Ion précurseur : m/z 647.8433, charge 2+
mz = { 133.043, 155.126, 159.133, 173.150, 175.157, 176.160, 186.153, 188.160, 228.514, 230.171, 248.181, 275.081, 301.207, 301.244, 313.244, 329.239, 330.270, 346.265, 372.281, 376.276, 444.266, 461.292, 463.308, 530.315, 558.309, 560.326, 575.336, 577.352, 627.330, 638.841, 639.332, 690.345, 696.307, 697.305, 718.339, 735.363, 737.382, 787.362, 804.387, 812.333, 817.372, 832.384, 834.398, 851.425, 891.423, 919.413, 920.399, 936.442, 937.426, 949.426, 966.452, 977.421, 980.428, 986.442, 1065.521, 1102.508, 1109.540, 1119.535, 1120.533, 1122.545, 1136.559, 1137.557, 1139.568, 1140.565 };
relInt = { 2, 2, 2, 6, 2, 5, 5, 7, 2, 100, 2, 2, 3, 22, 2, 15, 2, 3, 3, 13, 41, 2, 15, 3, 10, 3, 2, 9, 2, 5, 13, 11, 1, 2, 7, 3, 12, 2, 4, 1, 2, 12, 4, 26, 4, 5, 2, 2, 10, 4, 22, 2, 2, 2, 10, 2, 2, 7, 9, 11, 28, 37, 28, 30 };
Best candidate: (tmt)-VDNC(cam)NSK(tmt) (confidence 99%)
Mods: a TMT 6/10/11-plex tag on the N-terminus, carbamidomethylation on C4 and a TMT 6/10/11-plex tag on K7
Formula: C47[13C]8H93N13[15N]2O18S
Theoretical neutral mass: 1293.6753 Da
Error: -2.5 ppm
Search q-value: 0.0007
Organism: Saccharomyces cerevisiae
Neutral mass: 1293.672 Da
Assigned peaks: 376.276 -> y1; 463.308 -> y2; 577.352 -> y3; 737.382 -> y4; 851.425 -> y5; 966.452 -> y6; 329.239 -> b1; 444.266 -> b2; 558.309 -> b3; 718.339 -> b4; 832.384 -> b5; 919.413 -> b6; 560.326 -> y3-17; 834.398 -> y5-17; 949.426 -> y6-17; 301.244 -> a1; 530.315 -> a3; 690.345 -> a4; 804.387 -> a5; 891.423 -> a6; 638.841 -> precursor-18^2; 639.332 -> precursor-17^2; 133.043 -> imm C(cam); 230.171 -> whole tag

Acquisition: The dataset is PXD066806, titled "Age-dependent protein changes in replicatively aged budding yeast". Sample source (organism): Saccharomyces cerevisiae. The sample: strain: BY4743 (diploid); material: isolated nuclei. Proteins were subjected to digestion with trypsin. Instrument of acquisition: Q Exactive.